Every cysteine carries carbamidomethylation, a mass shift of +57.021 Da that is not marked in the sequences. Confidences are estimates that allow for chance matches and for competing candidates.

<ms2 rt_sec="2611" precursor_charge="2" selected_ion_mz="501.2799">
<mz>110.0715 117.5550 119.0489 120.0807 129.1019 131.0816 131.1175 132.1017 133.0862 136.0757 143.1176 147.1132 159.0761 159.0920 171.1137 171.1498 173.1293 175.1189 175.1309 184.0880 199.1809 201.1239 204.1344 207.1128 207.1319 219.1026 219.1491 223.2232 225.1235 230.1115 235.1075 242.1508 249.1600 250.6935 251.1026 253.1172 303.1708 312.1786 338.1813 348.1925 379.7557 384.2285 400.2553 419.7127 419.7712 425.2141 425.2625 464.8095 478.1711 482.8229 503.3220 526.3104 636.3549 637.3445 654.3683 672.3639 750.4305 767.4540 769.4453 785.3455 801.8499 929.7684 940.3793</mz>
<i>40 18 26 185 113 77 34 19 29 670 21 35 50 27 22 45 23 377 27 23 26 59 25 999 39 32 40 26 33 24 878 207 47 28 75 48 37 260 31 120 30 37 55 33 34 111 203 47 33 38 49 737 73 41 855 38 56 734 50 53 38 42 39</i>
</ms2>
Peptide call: AYLQTLHR - 99%
Elemental formula: C45H72N14O12
Calculated mass: 1000.5454 Da
Precursor mass error: -0.2 ppm
Explained intensity: 76%
Species: Homo sapiens
Order taken from the database: A1-Y2
Fragment ions: 110.0715: immonium H | 136.0757: immonium Y | 175.1189: y(1) | 207.1128: a(2) | 235.1075: b(2) | 242.1508: LQ internal | 312.1786: y(2) | 348.1925: b(3) | 384.2285: y(6)++ | 425.2625: y(3) | 526.3104: y(4) | 636.3549: y(5)-H2O | 637.3445: y(5)-NH3 | 654.3683: y(5) | 750.4305: y(6)-NH3 | 767.4540: y(6)

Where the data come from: The material is from Homo sapiens. Fragmentation was carried out by HCD.